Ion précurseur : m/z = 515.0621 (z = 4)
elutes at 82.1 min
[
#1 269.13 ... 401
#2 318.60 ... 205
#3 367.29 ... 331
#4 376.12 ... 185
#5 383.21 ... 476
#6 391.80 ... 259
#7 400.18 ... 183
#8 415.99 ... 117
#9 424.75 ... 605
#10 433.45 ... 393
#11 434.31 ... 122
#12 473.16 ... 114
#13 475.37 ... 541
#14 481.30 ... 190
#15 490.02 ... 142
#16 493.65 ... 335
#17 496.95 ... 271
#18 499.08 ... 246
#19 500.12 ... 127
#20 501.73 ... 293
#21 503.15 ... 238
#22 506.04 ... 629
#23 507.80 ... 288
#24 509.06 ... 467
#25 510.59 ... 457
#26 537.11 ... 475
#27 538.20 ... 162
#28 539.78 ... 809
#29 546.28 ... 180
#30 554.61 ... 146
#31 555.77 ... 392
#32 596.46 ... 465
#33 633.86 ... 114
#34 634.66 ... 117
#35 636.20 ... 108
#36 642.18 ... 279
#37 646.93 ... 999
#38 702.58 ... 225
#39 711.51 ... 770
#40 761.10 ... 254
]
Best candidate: (tmt)-GIHVETLETDK(tmt)K(tmt)
Reliability: near certain
Molecular formula: C83[13C]12H160N19[15N]3O27
Calculated monoisotopic mass: 2056.2137 Da
Matched intensity: 43%
Bond coverage: 7 of 11
Protein: Poly(A)-specific ribonuclease PARN (Parn, Q8VDG3)
Position in protein: 217-228
Protein's organism: Mus musculus
Neutral mass: 2056.219 Da
Order taken from the database: G1-I2, L7-D10
Identified fragments: {"269.13": "b3^2+", "367.29": "y2^2+", "376.12": "y1", "383.21": "b5^2+", "400.18": "b2", "424.75": "y3^2+ or b6-H2O^2+", "481.30": "b7-H2O^2+", "507.80": "y9^3+", "510.59": "prec-H2O^4+", "596.46": "y6^2+", "646.93": "y7^2+", "711.51": "y8^2+", "761.10": "y9^2+"}

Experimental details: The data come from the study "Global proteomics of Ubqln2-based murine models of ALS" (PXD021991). Organisms in this study: Homo sapiens and Mus musculus. Recorded for this sample: material: hippocampus; tmt channels: Ubqln2 knockout and wild type littermates mixed; method: TMT10-plex SPS-MS3, Orbitrap Fusion; fraction: 6. Proteins were proteolysed with trypsin. How were the ions fragmented? By CID. Fragment masses are of low resolution, good to about 0.5 m/z.